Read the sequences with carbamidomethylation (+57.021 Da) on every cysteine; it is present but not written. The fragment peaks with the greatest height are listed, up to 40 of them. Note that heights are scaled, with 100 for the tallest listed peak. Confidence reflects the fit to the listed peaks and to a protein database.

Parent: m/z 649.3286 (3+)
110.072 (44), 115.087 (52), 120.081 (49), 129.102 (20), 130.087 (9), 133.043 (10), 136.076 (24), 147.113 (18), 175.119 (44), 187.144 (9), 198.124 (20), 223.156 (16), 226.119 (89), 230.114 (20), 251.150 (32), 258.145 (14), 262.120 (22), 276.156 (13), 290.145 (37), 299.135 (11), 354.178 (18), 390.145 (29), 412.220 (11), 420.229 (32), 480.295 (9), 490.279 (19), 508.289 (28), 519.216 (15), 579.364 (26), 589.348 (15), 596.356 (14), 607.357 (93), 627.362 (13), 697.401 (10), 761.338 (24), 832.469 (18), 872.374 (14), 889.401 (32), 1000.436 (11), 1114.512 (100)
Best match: HLGSLVPQPQQLENDDR
Est. probability: 99%
PTMs: none | Chemical formula: C82H132N26O29 | Precursor error: -0.7 ppm | Intensity explained: 66% | Cleavages seen: 9 of 16 | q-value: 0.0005 | Source protein: Protein furry isoform X1 (LOC118261721, A0A9R0EGU3) | Protein's organism: Spodoptera frugiperda | Observed mass: 1944.964 Da | Residues whose order the peaks leave open: H1-L2, G3-L5, P7-Q8, P9-Q10, L12-E13, N14-D15
Ion assignments:
110.072 → immonium H
175.119 → y1
198.124 → internal PQ-28
223.156 → a2
226.119 → internal PQ
251.150 → b2
258.145 → internal LGS
290.145 → y2
354.178 → internal QPQ
480.295 → a5
490.279 → b5-18
508.289 → b5
519.216 → y4
579.364 → a6
589.348 → b6-18
607.357 → b6
761.338 → y6
832.469 → b8
872.374 → y7-17
889.401 → y7
1000.436 → y8-17
1114.512 → y9

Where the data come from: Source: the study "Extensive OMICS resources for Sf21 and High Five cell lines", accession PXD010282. Organisms in this study: Spodoptera frugiperda and Trichoplusia ni. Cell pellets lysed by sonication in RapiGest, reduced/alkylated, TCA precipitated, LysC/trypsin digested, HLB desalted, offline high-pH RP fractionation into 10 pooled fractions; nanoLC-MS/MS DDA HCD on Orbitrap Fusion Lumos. The sample: strain: Sf21; material: cells; extract: tryptic peptides, high pH reversed-phase prefractionated; method: MaxQuant Andromeda peak list, HCD FTMS. Digestion was done with trypsin. These are deconvoluted peaks, so an ion of higher charge, the precursor included, can appear at its 1+ m/z.